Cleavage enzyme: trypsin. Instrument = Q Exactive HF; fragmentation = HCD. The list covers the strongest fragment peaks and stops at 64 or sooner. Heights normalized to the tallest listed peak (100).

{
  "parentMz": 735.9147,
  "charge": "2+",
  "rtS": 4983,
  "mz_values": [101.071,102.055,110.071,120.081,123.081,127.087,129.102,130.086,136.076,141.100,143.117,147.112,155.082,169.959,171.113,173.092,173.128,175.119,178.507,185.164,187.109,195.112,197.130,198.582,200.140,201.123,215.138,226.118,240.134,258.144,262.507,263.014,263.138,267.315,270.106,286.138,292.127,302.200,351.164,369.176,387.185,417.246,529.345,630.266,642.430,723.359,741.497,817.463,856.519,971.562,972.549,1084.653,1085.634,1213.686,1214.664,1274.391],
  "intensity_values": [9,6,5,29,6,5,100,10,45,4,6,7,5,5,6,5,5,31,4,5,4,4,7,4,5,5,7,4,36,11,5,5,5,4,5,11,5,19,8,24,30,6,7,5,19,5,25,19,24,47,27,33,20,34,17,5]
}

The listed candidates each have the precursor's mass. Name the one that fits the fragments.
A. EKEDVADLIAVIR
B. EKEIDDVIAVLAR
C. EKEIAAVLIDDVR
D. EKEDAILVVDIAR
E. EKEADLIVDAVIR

Chosen: B (EKEIDDVIAVLAR). Matched b and y ions by option: 5 for A, 10 for B, 6 for C, 5 for D and 5 for E.

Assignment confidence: 0.99
Peak assignments: 102.055 is a1+ | 143.117 is int AV-CO | 171.113 is int AV | 175.119 is y1+ | 240.134 is b2-H2O+ | 258.144 is b2+ | 369.176 is b3-H2O+ | 387.185 is b3+ | 529.345 is y5+ | 642.430 is y6+ | 741.497 is y7+ | 856.519 is y8+ | 971.562 is y9+ | 1084.653 is y10+ | 1213.686 is y11+